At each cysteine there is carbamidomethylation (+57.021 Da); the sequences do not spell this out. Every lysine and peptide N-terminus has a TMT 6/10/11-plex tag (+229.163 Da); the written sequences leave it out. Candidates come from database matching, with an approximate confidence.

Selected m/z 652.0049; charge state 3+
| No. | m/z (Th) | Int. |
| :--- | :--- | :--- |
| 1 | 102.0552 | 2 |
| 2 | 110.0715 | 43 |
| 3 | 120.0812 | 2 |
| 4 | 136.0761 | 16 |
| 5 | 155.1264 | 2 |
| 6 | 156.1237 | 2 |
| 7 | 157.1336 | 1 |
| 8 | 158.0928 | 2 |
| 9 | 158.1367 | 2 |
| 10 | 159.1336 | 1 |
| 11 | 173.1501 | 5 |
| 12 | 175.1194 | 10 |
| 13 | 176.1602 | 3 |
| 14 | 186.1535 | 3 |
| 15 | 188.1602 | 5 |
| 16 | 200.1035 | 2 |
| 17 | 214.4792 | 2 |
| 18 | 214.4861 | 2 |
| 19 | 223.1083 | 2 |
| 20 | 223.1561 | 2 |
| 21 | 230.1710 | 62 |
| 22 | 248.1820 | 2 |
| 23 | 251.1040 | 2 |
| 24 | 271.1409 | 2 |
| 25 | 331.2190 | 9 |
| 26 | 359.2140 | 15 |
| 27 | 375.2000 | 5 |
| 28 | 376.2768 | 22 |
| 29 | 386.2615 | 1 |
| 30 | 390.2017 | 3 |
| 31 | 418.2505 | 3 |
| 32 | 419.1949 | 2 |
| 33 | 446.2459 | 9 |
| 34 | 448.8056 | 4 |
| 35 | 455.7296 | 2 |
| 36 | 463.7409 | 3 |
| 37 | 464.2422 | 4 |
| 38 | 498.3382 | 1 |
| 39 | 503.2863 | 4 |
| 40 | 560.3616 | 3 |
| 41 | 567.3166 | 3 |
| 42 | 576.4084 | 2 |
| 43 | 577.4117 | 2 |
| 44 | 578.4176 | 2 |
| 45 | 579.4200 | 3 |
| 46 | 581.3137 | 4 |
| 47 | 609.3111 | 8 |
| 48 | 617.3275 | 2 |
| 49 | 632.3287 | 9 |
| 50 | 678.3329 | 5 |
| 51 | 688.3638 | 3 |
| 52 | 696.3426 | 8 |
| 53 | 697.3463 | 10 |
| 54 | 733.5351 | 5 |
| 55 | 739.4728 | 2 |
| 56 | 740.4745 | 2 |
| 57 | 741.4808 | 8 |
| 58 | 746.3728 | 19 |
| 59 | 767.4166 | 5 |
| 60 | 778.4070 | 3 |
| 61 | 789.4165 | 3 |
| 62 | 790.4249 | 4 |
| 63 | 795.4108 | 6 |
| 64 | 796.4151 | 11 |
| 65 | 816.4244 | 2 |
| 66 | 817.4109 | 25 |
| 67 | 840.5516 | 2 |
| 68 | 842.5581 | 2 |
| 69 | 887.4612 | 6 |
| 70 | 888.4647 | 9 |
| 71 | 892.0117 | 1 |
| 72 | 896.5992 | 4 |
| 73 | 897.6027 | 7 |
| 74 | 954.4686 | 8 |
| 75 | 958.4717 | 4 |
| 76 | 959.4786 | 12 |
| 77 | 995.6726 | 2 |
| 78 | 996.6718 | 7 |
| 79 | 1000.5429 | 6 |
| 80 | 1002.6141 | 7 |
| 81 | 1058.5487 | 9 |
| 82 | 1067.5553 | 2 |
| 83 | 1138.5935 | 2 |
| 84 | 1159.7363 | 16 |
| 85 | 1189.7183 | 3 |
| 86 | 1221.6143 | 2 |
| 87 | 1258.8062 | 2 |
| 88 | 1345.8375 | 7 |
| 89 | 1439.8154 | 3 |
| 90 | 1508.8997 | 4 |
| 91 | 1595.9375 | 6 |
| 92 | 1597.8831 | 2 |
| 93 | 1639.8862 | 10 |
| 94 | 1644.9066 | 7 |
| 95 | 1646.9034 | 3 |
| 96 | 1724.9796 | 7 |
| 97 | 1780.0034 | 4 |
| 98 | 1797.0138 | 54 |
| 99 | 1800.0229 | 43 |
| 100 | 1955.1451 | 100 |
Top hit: CLENAHLAQALEAER
P(correct): 0.99
PTMs: only the fixed ones | Monoisotopic mass: 1952.9941 Da | Share of listed intensity explained: 28% | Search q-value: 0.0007 | Source protein: Myosin phosphatase Rho-interacting protein (MPRIP, Q6WCQ1) | Protein positions: 831-845 | Species: Homo sapiens | Precursor neutral mass: 1952.993 Da | Stretches of unproven order: L11-E12, A13-E14
Peak assignments:
- E immonium, 102.0552
- H immonium, 110.0715
- y1-17, 158.0928
- y1, 175.1194
- whole tag, 230.1710
- y3, 375.2000
- b1, 390.2017
- b2, 503.2863
- y5, 617.3275
- b3, 632.3287
- y6, 688.3638
- b4, 746.3728
- a5, 789.4165
- y7, 816.4244
- b5, 817.4109
- y8, 887.4612
- b6, 954.4686
- y9, 1000.5429
- b7, 1067.5553
- b8, 1138.5935

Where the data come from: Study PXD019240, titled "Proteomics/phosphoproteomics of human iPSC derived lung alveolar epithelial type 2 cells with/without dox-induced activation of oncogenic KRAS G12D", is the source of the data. This sample is of Homo sapiens origin. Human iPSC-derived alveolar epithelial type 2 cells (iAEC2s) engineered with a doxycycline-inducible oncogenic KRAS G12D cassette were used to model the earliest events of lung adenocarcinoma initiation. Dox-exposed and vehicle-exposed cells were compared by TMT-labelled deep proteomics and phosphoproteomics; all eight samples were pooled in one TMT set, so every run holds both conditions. The protease here was trypsin. Data acquired on Q Exactive HF-X. Multiply charged fragments may be listed at their singly charged m/z, since the data were charge-deconvoluted.